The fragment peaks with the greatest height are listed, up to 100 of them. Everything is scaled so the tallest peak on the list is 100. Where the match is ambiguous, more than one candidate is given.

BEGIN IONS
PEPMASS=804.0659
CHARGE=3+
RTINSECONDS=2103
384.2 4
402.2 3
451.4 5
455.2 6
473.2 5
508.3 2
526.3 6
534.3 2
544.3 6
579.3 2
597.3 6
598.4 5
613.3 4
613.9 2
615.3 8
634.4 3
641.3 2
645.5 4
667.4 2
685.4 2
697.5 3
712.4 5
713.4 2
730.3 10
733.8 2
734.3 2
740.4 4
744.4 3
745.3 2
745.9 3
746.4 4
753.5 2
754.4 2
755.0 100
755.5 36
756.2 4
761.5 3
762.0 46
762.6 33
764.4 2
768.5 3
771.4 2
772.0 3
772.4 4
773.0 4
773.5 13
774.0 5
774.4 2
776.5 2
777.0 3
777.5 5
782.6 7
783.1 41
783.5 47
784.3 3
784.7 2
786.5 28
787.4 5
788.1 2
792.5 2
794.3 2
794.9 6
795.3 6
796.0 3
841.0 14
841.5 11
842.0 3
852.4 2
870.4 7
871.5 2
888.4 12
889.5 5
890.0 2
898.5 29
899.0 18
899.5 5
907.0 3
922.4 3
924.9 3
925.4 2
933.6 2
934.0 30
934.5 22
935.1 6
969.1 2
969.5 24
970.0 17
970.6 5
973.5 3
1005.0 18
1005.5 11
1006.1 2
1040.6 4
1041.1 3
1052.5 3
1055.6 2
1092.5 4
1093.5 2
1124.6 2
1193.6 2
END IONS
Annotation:
- 762.0: y10²⁺
- 934.0: y14²⁺
- 969.5: y15²⁺
- 1005.0: y16²⁺
- 841.0: y12²⁺
- 888.4: b11
- 730.3: b9
- 615.3: b8
- 544.3: b7
- 473.2: b6
- 889.5: b11 isotope
- 451.4: y1
- 402.2: b5
- 697.5: y3
Peptide matches:
  SGDAAAAADASPSLNREEVM[+15.9949]K[+304.2071]: near certain, 99%
Molecular formula: C92[13C]7H165N27[15N]2O38S
Calculated mass: 2409.1767 Da
Precursor error: -0.3 ppm
Cleavages seen: 8 of 20
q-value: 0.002
From protein: Erythroid differentiation-related factor 1 (EDRF1, Q3B7T1)
Location: 1134-1154
Species: Homo sapiens
Observed mass: 2409.176 Da
Residues whose order the peaks leave open: S1-A5, A10-S11, P12-E18, V19-M20

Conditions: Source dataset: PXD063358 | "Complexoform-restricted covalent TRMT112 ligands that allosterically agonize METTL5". Material from Homo sapiens was analysed. Sample conditions: strain: Ramos; material: cells; extract: streptavidin enrichment of probe-labelled proteins (protein-directed ABPP); method: TMT multiplex, MS3, Orbitrap; multiplexed conditions: DMSO or competitors FWG-1A, FWG-1B, FWG-2A, FWG-2B (50 µM, 3 h) followed by alkyne probes FWG-3A, FWG-3B, FWG-4A, FWG-4B (10 µM, 1 h); fraction: 03. The protein sample was treated with trypsin for digestion. Ions fragmented via CID. Low-resolution MS/MS; allow 0.5 m/z on fragment masses.